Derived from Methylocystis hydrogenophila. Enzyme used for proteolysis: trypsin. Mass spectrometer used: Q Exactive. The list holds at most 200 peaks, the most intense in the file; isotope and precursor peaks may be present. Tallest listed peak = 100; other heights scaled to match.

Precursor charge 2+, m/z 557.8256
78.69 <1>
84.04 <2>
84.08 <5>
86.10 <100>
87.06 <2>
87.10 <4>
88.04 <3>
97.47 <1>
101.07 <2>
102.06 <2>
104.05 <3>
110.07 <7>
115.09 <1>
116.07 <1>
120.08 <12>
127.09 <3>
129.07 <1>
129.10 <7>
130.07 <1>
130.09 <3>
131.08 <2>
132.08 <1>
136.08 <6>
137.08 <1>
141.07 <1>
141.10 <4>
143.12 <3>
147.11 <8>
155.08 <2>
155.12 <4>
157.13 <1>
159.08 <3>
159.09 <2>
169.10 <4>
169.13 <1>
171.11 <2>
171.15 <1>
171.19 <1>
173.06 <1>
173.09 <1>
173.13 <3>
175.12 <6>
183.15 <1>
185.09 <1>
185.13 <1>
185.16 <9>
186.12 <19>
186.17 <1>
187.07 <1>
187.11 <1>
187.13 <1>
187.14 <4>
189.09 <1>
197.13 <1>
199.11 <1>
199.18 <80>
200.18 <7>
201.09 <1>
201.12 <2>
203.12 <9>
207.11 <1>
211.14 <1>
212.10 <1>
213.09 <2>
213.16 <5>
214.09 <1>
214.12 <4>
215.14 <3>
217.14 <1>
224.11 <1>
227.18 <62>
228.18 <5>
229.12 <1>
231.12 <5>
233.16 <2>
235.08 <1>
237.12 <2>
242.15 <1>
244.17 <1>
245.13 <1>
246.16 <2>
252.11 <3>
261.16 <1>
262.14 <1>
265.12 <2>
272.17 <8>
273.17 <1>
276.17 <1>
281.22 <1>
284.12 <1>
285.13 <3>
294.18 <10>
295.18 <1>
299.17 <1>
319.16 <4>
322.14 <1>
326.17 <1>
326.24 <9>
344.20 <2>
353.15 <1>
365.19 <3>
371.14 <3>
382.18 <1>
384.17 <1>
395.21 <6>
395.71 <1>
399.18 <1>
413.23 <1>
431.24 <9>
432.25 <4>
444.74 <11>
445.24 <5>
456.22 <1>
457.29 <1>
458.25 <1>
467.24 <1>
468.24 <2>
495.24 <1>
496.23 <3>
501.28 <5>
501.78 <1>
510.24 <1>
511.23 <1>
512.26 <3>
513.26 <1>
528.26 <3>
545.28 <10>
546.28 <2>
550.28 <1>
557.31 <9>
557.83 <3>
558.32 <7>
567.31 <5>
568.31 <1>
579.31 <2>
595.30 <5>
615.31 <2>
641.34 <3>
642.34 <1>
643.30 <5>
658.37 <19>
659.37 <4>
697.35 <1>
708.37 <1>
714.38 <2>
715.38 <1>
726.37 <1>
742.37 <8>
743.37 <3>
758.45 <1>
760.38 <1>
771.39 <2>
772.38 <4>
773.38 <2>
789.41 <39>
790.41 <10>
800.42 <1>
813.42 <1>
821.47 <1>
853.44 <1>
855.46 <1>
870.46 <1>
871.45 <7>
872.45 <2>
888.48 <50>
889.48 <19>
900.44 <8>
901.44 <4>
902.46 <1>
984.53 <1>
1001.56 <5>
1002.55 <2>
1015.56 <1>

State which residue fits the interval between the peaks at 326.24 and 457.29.
gap=131.05; residue=methionine (M); residue mass=131.04

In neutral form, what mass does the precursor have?
The expression (m/z − 1.00728) × 2 evaluates to 1113.637 Da.

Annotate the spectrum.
[(147.11, "y1"), (294.18, "y2"), (431.24, "y3"), (545.28, "y4"), (658.37, "y5"), (789.41, "y6"), (395.21, "y6(2+)"), (888.48, "y7"), (444.74, "y7(2+)"), (1001.56, "y8"), (501.28, "y8(2+)"), (227.18, "b2"), (326.24, "b3"), (457.29, "b4"), (821.47, "b7"), (129.10, "y1-H2O"), (130.09, "y1-NH3"), (276.17, "y2-H2O"), (413.23, "y3-H2O"), (528.26, "y4-NH3"), (641.34, "y5-NH3"), (772.38, "y6-NH3"), (871.45, "y7-NH3"), (984.53, "y8-NH3"), (199.18, "a2"), (557.83, "prec(2+)"), (185.16, "int(LV-CO)"), (203.12, "int(VM-CO)"), (213.16, "int(LV)"), (217.14, "int(ML-CO)"), (224.11, "int(NH-CO)"), (231.12, "int(VM)"), (245.13, "int(ML)"), (252.11, "int(NH)"), (285.13, "int(HF)"), (344.20, "int(LVM)"), (365.19, "int(LNH)"), (399.18, "int(NHF)"), (458.25, "int(VMLN)"), (496.23, "int(MLNH)"), (512.26, "int(LNHF)"), (84.08, "K-NH3 immonium"), (86.10, "L/I immonium"), (87.06, "N immonium"), (104.05, "M immonium"), (110.07, "H immonium"), (120.08, "F immonium"), (87.10, "L/I immonium isotope"), (186.17, "int(LV-CO) isotope"), (200.18, "a2 isotope"), (228.18, "b2 isotope"), (295.18, "y2 isotope"), (395.71, "y6(2+) isotope"), (432.25, "y3 isotope"), (445.24, "y7(2+) isotope"), (546.28, "y4 isotope"), (642.34, "y5-NH3 isotope"), (659.37, "y5 isotope"), (773.38, "y6-NH3 isotope"), (790.41, "y6 isotope"), (872.45, "y7-NH3 isotope"), (889.48, "y7 isotope")]

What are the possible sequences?
LLVMLNHFK [99%]

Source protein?
Endonuclease/exonuclease/phosphatase domain-containing protein (LMG27198_43410, A0A9W6LUD9, Methylocystis echinoides), residues 218 to 226; it is shared, with other genes numbering 3.

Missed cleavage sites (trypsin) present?
Zero missed sites.